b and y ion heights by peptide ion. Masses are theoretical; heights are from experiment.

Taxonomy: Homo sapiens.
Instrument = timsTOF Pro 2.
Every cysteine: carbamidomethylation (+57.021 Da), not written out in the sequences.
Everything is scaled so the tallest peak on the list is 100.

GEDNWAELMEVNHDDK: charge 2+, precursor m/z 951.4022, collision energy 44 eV
262.140|61 y2;
302.098|81 b3;
377.167|36 y3;
416.141|76 b4;
514.226|97 y4;
602.221|100 b5;
628.269|77 y5;
673.258|31 b6;
727.337|79 y6;
802.300|32 b7;
856.380|85 y7;
915.384|65 b8;
987.420|75 y8;
1046.425|15 b9;
1100.504|62 y9;
1175.467|57 b10;
1229.547|49 y10;
1274.536|45 b11;
1300.584|52 y11;
1388.579|16 b12

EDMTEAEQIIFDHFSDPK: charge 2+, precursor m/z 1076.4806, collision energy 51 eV
244.166|100 y2;
376.117|40 b3;
606.208|60 b5;
677.245|42 b6;
730.352|81 y6;
806.287|91 b7;
845.379|53 y7;
934.346|51 b8;
992.447|90 y8;
1047.430|61 b9;
1105.531|81 y9;
1218.615|32 y10;
1346.674|27 y11

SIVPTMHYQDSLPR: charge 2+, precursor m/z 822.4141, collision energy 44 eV
300.192|84 b3;
397.245|65 b4;
472.288|96 y4;
587.315|100 y5;
629.333|45 b6;
715.373|45 y6;
878.437|67 y7;
1015.496|87 y8;
1146.536|44 y9;
1247.584|29 y10;
1259.573|45 b11;
1344.636|82 y11

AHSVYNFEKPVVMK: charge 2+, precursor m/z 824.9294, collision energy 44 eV
377.222|46 y3;
573.343|100 y5;
672.310|41 b6;
819.378|29 b7;
830.480|33 y7;
948.421|36 b8;
977.549|39 y8;
1076.516|32 b9;
1254.655|32 y10;
1353.724|53 y11;
1440.755|25 y12

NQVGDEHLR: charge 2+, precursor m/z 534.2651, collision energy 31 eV
425.262|45 y3;
554.305|100 y4;
669.331|43 y5;
726.353|71 y6;
825.421|40 y7

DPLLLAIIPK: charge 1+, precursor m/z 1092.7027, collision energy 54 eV
439.255|100 b4;
552.339|83 b5;
623.376|35 b6;
736.460|46 b7;
849.544|86 b8;
977.676|72 y9

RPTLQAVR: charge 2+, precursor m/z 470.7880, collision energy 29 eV
468.293|52 b4;
586.367|55 y5;
596.352|52 b5;
667.389|69 b6;
687.415|85 y6;
766.457|72 b7;
784.468|100 y7

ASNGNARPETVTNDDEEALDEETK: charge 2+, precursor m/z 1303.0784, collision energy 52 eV
621.273|70 y5;
734.357|79 y6;
998.465|100 b10;
1198.581|9 b12;
1293.533|46 y11

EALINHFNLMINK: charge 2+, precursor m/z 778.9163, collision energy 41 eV
261.156|70 y2;
314.171|88 b3;
374.240|48 y3;
427.255|52 b4;
505.280|44 y4;
678.357|100 b6;
825.425|53 b7;
879.476|87 y7;
939.468|82 b8;
1016.535|28 y8;
1052.552|32 b9;
1130.578|93 y9;
1183.593|31 b10;
1243.662|18 y10;
1296.677|63 b11

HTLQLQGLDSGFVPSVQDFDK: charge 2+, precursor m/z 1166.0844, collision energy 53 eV
352.198|47 b3;
409.208|35 y3;
480.257|84 b4;
524.235|84 y4;
593.341|51 b5;
652.294|30 y5;
721.399|39 b6;
751.362|83 y6;
778.421|47 b7;
838.394|31 y7;
891.505|52 b8;
935.447|100 y8;
1006.532|56 b9;
1034.515|11 y9;
1150.585|26 b11;
1238.605|32 y11;
1297.654|29 b12;
1396.722|37 b13